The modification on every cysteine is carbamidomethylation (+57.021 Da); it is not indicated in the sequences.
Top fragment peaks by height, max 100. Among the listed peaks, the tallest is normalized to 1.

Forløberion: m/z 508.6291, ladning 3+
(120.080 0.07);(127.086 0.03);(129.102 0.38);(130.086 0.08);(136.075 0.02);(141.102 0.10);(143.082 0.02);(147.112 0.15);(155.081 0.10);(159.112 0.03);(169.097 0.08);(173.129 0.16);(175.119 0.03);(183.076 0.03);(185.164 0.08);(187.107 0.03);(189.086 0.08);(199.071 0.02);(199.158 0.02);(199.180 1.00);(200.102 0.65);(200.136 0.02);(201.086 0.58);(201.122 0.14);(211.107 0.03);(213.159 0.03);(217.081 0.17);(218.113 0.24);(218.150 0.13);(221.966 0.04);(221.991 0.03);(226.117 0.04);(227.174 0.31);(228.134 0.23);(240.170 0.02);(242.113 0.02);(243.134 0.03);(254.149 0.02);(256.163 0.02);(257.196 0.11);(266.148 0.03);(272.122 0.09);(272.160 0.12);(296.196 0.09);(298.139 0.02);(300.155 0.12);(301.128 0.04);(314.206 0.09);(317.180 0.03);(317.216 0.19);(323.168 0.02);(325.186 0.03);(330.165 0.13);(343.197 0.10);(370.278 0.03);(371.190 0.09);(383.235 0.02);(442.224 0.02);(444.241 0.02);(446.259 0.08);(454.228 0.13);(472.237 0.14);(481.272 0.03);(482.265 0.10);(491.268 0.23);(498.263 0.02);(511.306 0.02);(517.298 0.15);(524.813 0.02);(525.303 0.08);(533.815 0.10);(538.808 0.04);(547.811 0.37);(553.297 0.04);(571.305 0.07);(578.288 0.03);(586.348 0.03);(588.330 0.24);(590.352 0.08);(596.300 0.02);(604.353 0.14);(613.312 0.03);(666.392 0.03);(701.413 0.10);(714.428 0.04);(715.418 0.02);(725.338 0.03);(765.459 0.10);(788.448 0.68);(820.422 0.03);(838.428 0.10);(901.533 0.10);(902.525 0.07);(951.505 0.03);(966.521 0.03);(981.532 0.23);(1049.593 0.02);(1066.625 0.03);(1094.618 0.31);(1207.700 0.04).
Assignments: 129.10 = b2(2+), 200.10 = y2-18, 201.09 = y2-17, 218.11 = y2, 226.12 = int(PAG), 240.17 = b2-17, 242.11 = int(GPS), 257.20 = b2, 300.16 = y3-17, 317.18 = y3, 323.17 = int(PAGP), 325.19 = b7-17(2+), 330.17 = int(SEL), 371.19 = int(PSVS), 383.24 = b8(2+), 482.27 = b10-18(2+), 491.27 = b10(2+), 538.81 = b11-18(2+), 547.81 = b11(2+), 604.35 = b12(2+), 613.31 = int(PSVSEL), 666.39 = b7, 765.46 = b8, 981.53 = b10, 1066.63 = a11, 1094.62 = b11, 1207.70 = b12
ID: KKPAGPSVSELIVQA
Estimated confidence: almost certain, 99%
Modified residues: none
Formula: C68H118N18O21
Calculated monoisotopic mass: 1522.8719 Da
Error: -4.2 ppm
Share of listed intensity explained: 38%
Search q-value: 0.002
Protein match: Histone H1.1 (H1-1, P43275)
Species: Mus musculus

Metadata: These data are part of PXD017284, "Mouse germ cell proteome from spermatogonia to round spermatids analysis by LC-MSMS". The sample originates from Mus musculus. Sample details: material: male germ cells; fraction: fraction 4. Digestion: trypsin. The peptide ions were fragmented by HCD; the mass spectrometer was Q Exactive HF.